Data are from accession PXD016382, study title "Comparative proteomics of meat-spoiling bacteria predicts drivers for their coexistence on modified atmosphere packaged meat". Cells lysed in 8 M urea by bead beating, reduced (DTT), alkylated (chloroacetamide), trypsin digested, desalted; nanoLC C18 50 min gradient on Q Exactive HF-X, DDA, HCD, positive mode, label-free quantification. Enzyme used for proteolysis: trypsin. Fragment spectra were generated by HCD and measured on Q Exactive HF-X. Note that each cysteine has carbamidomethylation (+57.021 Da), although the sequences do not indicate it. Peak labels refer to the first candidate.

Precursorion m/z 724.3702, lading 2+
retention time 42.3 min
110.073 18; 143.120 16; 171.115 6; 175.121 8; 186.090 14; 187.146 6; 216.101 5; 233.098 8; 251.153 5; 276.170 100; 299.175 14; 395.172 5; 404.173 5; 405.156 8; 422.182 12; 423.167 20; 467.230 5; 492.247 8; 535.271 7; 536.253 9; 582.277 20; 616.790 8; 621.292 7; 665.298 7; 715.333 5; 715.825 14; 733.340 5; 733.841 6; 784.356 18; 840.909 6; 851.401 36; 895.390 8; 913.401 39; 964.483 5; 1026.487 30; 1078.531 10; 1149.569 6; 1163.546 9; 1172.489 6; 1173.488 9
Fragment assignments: 175.121 [y1] | 186.090 [b2] | 299.175 [b3] | 467.230 [y3] | 851.401 [y7] | 964.483 [y8] | 1078.531 [y9] | 1149.569 [y10]
Sequences that fit: {"ANLANLPEGTYER": "99%"}
Elemental formula: C62H98N18O22
Calculated monoisotopic mass: 1446.7103 Da
Cleavages seen: 7 of 12
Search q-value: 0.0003
Neutral mass: 1446.726 Da